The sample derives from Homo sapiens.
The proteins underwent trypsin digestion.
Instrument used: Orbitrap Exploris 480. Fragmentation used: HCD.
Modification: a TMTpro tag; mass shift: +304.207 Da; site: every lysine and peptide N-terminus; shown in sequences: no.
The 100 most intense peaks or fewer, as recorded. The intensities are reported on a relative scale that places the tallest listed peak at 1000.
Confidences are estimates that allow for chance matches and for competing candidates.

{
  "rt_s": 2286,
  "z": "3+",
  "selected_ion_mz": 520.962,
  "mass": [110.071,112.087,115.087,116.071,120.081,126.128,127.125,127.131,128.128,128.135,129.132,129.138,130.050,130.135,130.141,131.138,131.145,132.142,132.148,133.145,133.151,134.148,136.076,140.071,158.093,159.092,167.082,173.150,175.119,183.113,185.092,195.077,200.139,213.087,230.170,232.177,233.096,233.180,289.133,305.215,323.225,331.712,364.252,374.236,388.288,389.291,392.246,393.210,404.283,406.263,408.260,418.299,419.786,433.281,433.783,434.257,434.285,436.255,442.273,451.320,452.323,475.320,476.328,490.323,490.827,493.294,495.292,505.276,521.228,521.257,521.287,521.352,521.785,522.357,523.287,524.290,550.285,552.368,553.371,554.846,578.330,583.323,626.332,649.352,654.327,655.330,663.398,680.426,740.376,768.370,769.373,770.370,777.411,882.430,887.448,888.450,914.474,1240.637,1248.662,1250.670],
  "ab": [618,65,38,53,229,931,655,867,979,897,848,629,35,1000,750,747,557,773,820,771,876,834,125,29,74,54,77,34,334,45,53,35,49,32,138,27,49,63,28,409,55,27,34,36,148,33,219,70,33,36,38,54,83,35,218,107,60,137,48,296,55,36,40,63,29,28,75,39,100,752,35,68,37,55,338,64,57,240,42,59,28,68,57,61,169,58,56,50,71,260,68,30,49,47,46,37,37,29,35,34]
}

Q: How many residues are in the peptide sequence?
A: It contains 8 residues.

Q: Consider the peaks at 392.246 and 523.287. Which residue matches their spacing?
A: The step is 131.041; methionine (M) has residue mass 131.040 and matches it.

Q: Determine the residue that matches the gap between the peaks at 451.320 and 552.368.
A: The gap amounts to 101.048; the matching residue is threonine (T) at residue mass 101.048.

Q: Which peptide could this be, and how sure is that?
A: SMMNLQTK, probability 0.99

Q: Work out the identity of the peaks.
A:
126.128  reporter
127.125  reporter
127.131  reporter
128.128  reporter
128.135  reporter
129.132  reporter
129.138  reporter
130.135  reporter
130.141  reporter
131.138  reporter
131.145  reporter
132.142  reporter
132.148  reporter
133.145  reporter
133.151  reporter
134.148  reporter
305.215  whole tag
331.712  y3-H2O^2+
364.252  a1
392.246  b1
451.320  y1
452.323  y1 iso1
495.292  a2
505.276  b2-H2O
523.287  b2
524.290  b2 iso1
552.368  y2
553.371  y2 iso1
626.332  a3
654.327  b3
655.330  b3 iso1
663.398  y3-NH3
680.426  y3
740.376  a4
768.370  b4
769.373  b4 iso1
770.370  b4 iso2

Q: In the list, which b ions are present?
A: b1, b2, b3 and b4.

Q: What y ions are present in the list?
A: y1, y2 and y3.

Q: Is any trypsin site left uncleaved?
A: No site was missed.

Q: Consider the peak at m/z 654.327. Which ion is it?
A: The peak at m/z 654.327 is assigned to b3, which represents the first 3 residues (SMM), charge 1+.